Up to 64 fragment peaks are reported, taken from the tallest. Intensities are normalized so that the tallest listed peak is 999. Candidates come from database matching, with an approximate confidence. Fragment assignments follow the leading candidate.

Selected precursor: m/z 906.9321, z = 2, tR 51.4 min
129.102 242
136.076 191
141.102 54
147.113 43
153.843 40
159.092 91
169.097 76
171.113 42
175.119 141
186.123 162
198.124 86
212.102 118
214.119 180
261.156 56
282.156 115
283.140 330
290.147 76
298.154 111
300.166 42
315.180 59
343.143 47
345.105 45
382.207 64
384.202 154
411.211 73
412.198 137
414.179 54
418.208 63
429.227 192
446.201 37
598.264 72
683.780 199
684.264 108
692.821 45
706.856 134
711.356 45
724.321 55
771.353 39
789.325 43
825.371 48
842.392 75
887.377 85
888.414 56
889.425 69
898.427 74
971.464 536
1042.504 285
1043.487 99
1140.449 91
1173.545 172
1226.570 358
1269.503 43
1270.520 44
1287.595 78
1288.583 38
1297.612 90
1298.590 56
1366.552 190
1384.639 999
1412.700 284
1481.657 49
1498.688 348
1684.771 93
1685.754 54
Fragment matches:
136.076  imm(Y)
141.102  internal AP-CO
159.092  imm(W)
169.097  internal AP
175.119  y1
212.102  internal NP
298.154  b2-NH3
315.180  b2
343.143  internal PNM
411.211  b3-H2O
412.198  b3-NH3
414.179  internal PNMA
429.227  b3
598.264  y4
692.821  y11^2+
711.356  y5
771.353  b6
825.371  b7-NH3
842.392  b7
898.427  p-NH3^2+
971.464  y7
1042.504  y8
1173.545  y9
1287.595  y10
1384.639  y11
1481.657  y12-NH3
1498.688  y12
1684.771  y13
Shortlist:
1) KWNPNMAPYIYMER, probability 0.99
Modified residues: none | Calculated monoisotopic mass: 1811.8487 Da | Bonds covered: 10 of 13

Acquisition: The sample is from Maribacter sp. MAR_2009_72. Digestion: trypsin. Recorded with HCD fragmentation (instrument: Q Exactive HF).